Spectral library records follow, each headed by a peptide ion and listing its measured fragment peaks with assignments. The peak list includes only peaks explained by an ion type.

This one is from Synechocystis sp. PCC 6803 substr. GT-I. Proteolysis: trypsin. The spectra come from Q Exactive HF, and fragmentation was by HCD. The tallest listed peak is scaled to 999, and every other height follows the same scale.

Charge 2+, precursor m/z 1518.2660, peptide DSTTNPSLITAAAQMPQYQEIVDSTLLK
x 286.103 | relInt 37 | annotation b3-18
x 298.176 | relInt 53 | annotation internal PSL
x 387.150 | relInt 40 | annotation b4-18
x 411.260 | relInt 74 | annotation internal PSLI
x 501.194 | relInt 59 | annotation b5-18
x 512.308 | relInt 36 | annotation internal PSLIT
x 519.204 | relInt 52 | annotation b5
x 561.360 | relInt 84 | annotation y5
x 583.345 | relInt 40 | annotation internal PSLITA
x 646.283 | relInt 34 | annotation internal PQYQE
x 676.387 | relInt 119 | annotation y6
x 703.288 | relInt 31 | annotation b7
x 759.367 | relInt 39 | annotation internal PQYQEI
x 775.456 | relInt 112 | annotation y7
x 798.361 | relInt 112 | annotation b8-18
x 816.372 | relInt 141 | annotation b8
x 888.539 | relInt 70 | annotation y8
x 911.447 | relInt 93 | annotation b9-18
x 912.438 | relInt 71 | annotation b9-17
x 929.457 | relInt 164 | annotation b9
x 1012.495 | relInt 43 | annotation b10-18
x 1017.584 | relInt 66 | annotation y9
x 1030.507 | relInt 55 | annotation b10
x 1083.532 | relInt 75 | annotation b11-18
x 1101.540 | relInt 56 | annotation b11
x 1145.643 | relInt 70 | annotation y10
x 1154.569 | relInt 49 | annotation b12-18
x 1172.579 | relInt 79 | annotation b12
x 1225.603 | relInt 36 | annotation b13-18
x 1243.616 | relInt 54 | annotation b13
x 1308.703 | relInt 62 | annotation y11
x 1371.675 | relInt 43 | annotation b14
x 1485.696 | relInt 36 | annotation b15-17
x 1502.714 | relInt 90 | annotation b15
x 1515.803 | relInt 31 | annotation y13-18
x 1533.816 | relInt 999 | annotation y13
x 1664.856 | relInt 349 | annotation y14
x 1775.893 | relInt 117 | annotation y15-17
x 1792.915 | relInt 174 | annotation y15
x 1863.953 | relInt 320 | annotation y16
x 1934.989 | relInt 296 | annotation y17
x 2006.027 | relInt 165 | annotation y18
x 2107.075 | relInt 401 | annotation y19
x 2220.160 | relInt 166 | annotation y20
x 2517.338 | relInt 44 | annotation y23
Posterior probability: 99%

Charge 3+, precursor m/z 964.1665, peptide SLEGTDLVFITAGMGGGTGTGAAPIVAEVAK
x 201.124 | relInt 216 | annotation b2
x 211.145 | relInt 55 | annotation internal PI
x 218.150 | relInt 93 | annotation y2
x 230.113 | relInt 85 | annotation internal TAG
x 310.213 | relInt 58 | annotation internal PIV
x 317.218 | relInt 100 | annotation y3
x 330.165 | relInt 91 | annotation b3
x 387.187 | relInt 64 | annotation b4
x 403.146 | relInt 80 | annotation internal EGTD
x 413.755 | relInt 90 | annotation y8^2
x 446.261 | relInt 118 | annotation y4
x 470.227 | relInt 95 | annotation b5-18
x 488.236 | relInt 64 | annotation b5
x 510.292 | relInt 112 | annotation internal PIVAE
x 517.298 | relInt 219 | annotation y5
x 585.251 | relInt 217 | annotation b6-18
x 603.259 | relInt 91 | annotation b6
x 609.360 | relInt 83 | annotation internal PIVAEV
x 616.366 | relInt 187 | annotation y6
x 688.354 | relInt 70 | annotation a7
x 698.336 | relInt 249 | annotation b7-18
x 716.346 | relInt 137 | annotation b7
x 719.390 | relInt 69 | annotation y17-18^2
x 797.404 | relInt 257 | annotation b8-18
x 813.419 | relInt 70 | annotation y19-18^2
x 815.416 | relInt 171 | annotation b8
x 826.503 | relInt 999 | annotation y8
x 897.540 | relInt 508 | annotation y9
x 899.461 | relInt 86 | annotation y21-18^2
x 944.473 | relInt 130 | annotation b9-18
x 962.485 | relInt 114 | annotation b9
x 968.578 | relInt 242 | annotation y10
x 1025.599 | relInt 679 | annotation y11
x 1057.557 | relInt 78 | annotation b10-18
x 1075.571 | relInt 56 | annotation b10
x 1126.649 | relInt 225 | annotation y12
x 1165.660 | relInt 78 | annotation y13-18
x 1183.669 | relInt 484 | annotation y13
x 1284.717 | relInt 96 | annotation y14
x 1341.740 | relInt 105 | annotation y15
x 1380.753 | relInt 66 | annotation y16-18
x 1398.758 | relInt 103 | annotation y16
x 1437.771 | relInt 148 | annotation y17-18
x 1455.779 | relInt 213 | annotation y17
x 1625.828 | relInt 62 | annotation y19-18
x 1643.840 | relInt 62 | annotation y19
Posterior probability: 99%

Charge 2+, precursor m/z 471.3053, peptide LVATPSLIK
x 70.066 | relInt 199 | annotation imm(P)
x 72.082 | relInt 251 | annotation imm(V)
x 84.081 | relInt 12 | annotation imm(K-17)
x 86.097 | relInt 999 | annotation imm(L/I)
x 129.103 | relInt 41 | annotation y1-18
x 130.086 | relInt 28 | annotation y1-17
x 147.113 | relInt 74 | annotation y1
x 173.092 | relInt 13 | annotation internal AT
x 173.129 | relInt 22 | annotation internal SL-28
x 185.165 | relInt 755 | annotation a2
x 199.181 | relInt 86 | annotation internal LI-28
x 201.123 | relInt 29 | annotation internal SL
x 213.160 | relInt 262 | annotation b2
x 227.175 | relInt 28 | annotation internal LI
x 260.197 | relInt 34 | annotation y2
x 272.160 | relInt 13 | annotation internal VAT
x 279.186 | relInt 26 | annotation y5^2
x 280.166 | relInt 40 | annotation internal PSL-18
x 284.197 | relInt 34 | annotation b3
x 298.176 | relInt 50 | annotation internal PSL
x 373.281 | relInt 21 | annotation y3
x 405.759 | relInt 23 | annotation y8-18^2
x 411.260 | relInt 42 | annotation internal PSLI
x 557.367 | relInt 187 | annotation y5
x 658.414 | relInt 51 | annotation y6
x 711.442 | relInt 54 | annotation y7-18
x 729.451 | relInt 313 | annotation y7
x 828.518 | relInt 32 | annotation y8
Posterior probability: 99%

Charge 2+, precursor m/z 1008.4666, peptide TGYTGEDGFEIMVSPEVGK
x 147.113 | relInt 179 | annotation y1
x 204.134 | relInt 308 | annotation y2
x 303.202 | relInt 209 | annotation y3
x 322.140 | relInt 228 | annotation b3
x 403.146 | relInt 110 | annotation internal TGED
x 413.203 | relInt 88 | annotation internal VSPE
x 423.187 | relInt 105 | annotation b4
x 529.299 | relInt 792 | annotation y5
x 591.241 | relInt 94 | annotation b6-18
x 609.254 | relInt 91 | annotation b6
x 616.330 | relInt 999 | annotation y6
x 715.404 | relInt 234 | annotation y7
x 724.281 | relInt 94 | annotation b7
x 846.440 | relInt 515 | annotation y8
x 959.525 | relInt 241 | annotation y9
x 1057.407 | relInt 155 | annotation b10
x 1088.566 | relInt 221 | annotation y10
x 1235.632 | relInt 128 | annotation y11
x 1292.656 | relInt 253 | annotation y12
x 1407.684 | relInt 228 | annotation y13
x 1536.726 | relInt 109 | annotation y14
x 1593.747 | relInt 250 | annotation y15
x 1694.788 | relInt 98 | annotation y16
Posterior probability: 99%

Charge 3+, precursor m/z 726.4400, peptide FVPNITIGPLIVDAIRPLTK
x 183.149 | relInt 326 | annotation internal PL-28
x 211.145 | relInt 182 | annotation internal PL
x 212.103 | relInt 999 | annotation internal PN
x 219.150 | relInt 432 | annotation a2
x 227.174 | relInt 55 | annotation internal LI
x 247.144 | relInt 106 | annotation b2
x 248.161 | relInt 55 | annotation y2
x 268.166 | relInt 64 | annotation internal IGP
x 325.188 | relInt 390 | annotation internal PNI
x 381.249 | relInt 65 | annotation internal IGPL
x 426.235 | relInt 102 | annotation internal PNIT
x 644.393 | relInt 338 | annotation y18^3
x 668.423 | relInt 247 | annotation y12^2
x 696.932 | relInt 627 | annotation y13^2
x 753.470 | relInt 443 | annotation y14^2
x 798.521 | relInt 231 | annotation y7
x 803.997 | relInt 454 | annotation y15^2
x 860.537 | relInt 190 | annotation y16^2
x 861.043 | relInt 239 | annotation y16^2 M+1
x 913.547 | relInt 401 | annotation y8
x 939.542 | relInt 277 | annotation b9
x 966.091 | relInt 199 | annotation y18^2
x 1012.615 | relInt 553 | annotation y9
x 1125.704 | relInt 227 | annotation y10
x 1335.835 | relInt 204 | annotation y12
x 1392.865 | relInt 352 | annotation y13
x 1505.936 | relInt 62 | annotation y14
Posterior probability: 99%